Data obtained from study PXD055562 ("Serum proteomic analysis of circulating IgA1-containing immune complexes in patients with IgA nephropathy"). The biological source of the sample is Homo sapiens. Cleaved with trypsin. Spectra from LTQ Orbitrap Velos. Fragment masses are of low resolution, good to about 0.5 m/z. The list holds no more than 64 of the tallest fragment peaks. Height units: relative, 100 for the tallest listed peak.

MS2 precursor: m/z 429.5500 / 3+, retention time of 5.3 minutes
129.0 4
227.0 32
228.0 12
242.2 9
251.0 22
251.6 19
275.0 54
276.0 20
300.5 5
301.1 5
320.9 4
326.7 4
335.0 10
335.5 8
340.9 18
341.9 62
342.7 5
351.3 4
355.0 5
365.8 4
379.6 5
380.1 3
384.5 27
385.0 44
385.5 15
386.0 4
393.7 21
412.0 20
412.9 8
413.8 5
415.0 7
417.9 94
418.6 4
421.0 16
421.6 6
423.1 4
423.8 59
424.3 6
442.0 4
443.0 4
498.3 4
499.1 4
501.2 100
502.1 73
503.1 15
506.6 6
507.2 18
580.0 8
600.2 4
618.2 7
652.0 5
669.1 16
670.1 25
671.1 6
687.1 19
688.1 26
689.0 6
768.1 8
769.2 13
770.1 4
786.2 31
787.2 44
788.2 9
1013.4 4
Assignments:
  275.0 y2+
  341.9 b5++
  421.0 b3+
  423.8 parent-H2O+++
  507.2 b8++
  580.0 y9++
Assignment: KEYM(ox)DSLEKK
Conf.: 35%